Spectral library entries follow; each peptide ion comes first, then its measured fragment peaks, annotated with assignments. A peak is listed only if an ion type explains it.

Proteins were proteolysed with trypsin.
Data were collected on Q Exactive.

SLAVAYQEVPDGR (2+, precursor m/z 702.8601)
	(136.075, 0.141) "Y immonium"
	(143.118, 0.135) "internal AV-CO"
	(171.113, 0.076) "internal AV"
	(173.128, 0.483) "a2"
	(175.118, 0.239) "y1"
	(201.123, 0.809) "b2"
	(232.140, 0.628) "y2"
	(242.148, 0.070) "internal AVA"
	(254.149, 0.048) "b3-H2O"
	(272.160, 1.000) "b3"
	(292.128, 0.051) "internal YQ"
	(343.235, 0.068) "a4"
	(371.229, 0.077) "b4"
	(424.255, 0.061) "b5-H2O"
	(427.191, 0.084) "y4-NH3"
	(442.264, 0.062) "b5"
	(444.220, 0.603) "y4"
	(543.285, 0.290) "y5"
	(672.328, 0.283) "y6"
	(783.361, 0.145) "y7-NH3"
	(800.388, 0.351) "y7"
	(963.454, 0.707) "y8"
	(1017.461, 0.052) "y9-NH3"
	(1034.489, 0.954) "y9"
	(1133.545, 0.195) "y10"
	(1204.591, 0.184) "y11"
Probability: 0.99

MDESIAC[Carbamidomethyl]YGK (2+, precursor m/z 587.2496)
	(102.055, 0.116) "E immonium"
	(104.053, 0.441) "M immonium"
	(129.102, 1.000) "y1-H2O"
	(130.086, 0.244) "y1-NH3"
	(136.075, 0.286) "Y immonium"
	(147.113, 0.299) "y1"
	(186.124, 0.102) "y2-H2O"
	(201.124, 0.120) "internal SI"
	(204.134, 0.604) "y2"
	(219.080, 0.177) "a2"
	(245.076, 0.129) "internal DE"
	(247.075, 0.333) "b2"
	(367.197, 0.245) "y3"
	(527.228, 0.259) "y4"
	(598.265, 0.412) "y5"
	(711.356, 0.148) "y6"
	(798.379, 0.209) "y7"
	(927.421, 0.164) "y8"
	(1042.452, 0.190) "y9"
Probability: 0.99